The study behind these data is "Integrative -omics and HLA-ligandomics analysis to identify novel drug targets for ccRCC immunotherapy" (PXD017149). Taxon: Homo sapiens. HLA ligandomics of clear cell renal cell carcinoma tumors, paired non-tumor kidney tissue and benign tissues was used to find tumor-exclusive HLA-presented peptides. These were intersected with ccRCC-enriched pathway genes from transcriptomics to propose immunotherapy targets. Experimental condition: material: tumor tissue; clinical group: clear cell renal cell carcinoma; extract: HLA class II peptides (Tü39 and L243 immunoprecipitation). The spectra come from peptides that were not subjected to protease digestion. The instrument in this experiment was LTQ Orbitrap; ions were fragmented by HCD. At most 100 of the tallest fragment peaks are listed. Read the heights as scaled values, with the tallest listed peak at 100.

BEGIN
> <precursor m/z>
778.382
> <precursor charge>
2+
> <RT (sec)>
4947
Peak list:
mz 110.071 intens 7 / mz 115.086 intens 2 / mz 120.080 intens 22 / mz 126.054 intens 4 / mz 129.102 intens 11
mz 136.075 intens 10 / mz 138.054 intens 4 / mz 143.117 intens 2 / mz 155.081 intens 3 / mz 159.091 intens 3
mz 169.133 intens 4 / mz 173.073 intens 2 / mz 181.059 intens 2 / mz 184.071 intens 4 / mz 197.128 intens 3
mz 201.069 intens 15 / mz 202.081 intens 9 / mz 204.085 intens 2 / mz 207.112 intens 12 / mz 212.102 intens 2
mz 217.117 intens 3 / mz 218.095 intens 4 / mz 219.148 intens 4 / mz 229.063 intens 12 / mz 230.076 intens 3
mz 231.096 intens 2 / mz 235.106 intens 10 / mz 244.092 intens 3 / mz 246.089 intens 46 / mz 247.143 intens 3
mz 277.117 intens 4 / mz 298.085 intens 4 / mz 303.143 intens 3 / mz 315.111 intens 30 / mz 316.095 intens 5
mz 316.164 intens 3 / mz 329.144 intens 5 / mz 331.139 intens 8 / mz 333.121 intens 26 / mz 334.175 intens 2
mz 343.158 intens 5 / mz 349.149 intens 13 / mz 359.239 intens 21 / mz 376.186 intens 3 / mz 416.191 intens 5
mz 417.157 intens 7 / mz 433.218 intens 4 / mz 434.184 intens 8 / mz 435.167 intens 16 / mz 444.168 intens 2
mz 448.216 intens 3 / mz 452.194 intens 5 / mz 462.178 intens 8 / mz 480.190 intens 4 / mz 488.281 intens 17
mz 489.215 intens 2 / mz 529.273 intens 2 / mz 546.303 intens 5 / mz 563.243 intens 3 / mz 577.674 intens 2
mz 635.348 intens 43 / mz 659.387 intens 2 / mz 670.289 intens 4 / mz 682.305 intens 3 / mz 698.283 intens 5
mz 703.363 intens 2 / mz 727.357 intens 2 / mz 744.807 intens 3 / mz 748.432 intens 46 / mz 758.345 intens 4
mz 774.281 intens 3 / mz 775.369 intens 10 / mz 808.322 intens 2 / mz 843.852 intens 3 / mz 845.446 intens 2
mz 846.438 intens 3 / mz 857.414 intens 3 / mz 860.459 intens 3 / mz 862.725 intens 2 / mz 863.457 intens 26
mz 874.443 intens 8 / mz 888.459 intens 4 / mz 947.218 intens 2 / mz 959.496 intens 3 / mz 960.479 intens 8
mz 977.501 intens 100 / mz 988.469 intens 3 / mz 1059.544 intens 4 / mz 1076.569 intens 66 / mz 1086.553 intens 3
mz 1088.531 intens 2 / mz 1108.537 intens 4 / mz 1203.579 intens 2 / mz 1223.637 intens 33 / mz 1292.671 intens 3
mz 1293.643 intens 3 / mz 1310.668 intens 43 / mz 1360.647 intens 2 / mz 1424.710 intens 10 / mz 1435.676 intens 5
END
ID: MNSFVNDIFERIA
Match confidence: confident, 99%
Modified residues: none
Monoisotopic mass: 1554.7501 Da
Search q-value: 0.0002
Observed mass: 1554.749 Da
Order not shown by the fragments: R11-A13
Peak labels: 120.080 immonium F, 184.071 int. NS-18, 202.081 int. NS, 207.112 int. SF-28, 218.095 a2, 219.148 int. FV-28, 229.063 b2-17, 230.076 int. ND, 235.106 int. SF, 246.089 b2, 247.143 int. FV, 277.117 int. FE, 315.111 b3-18, 316.095 b3-17, 316.164 int. SFV-18, 329.144 int. VND, 331.139 int. NSF-18, 333.121 b3, 334.175 int. SFV, 343.158 int. NDI, 349.149 int. NSF, 359.239 y3, 376.186 int. DIF, 433.218 int. FER, 448.216 int. NSFV, 452.194 a4, 462.178 b4-18, 480.190 b4, 488.281 y4, 546.303 int. IFER, 635.348 y5, 748.432 y6, 808.322 b7, 845.446 y7-18, 846.438 y7-17, 863.457 y7, 959.496 y8-18, 960.479 y8-17, 977.501 y8, 1059.544 y9-17, 1076.569 y9, 1223.637 y10, 1293.643 y11-17, 1310.668 y11, 1424.710 y12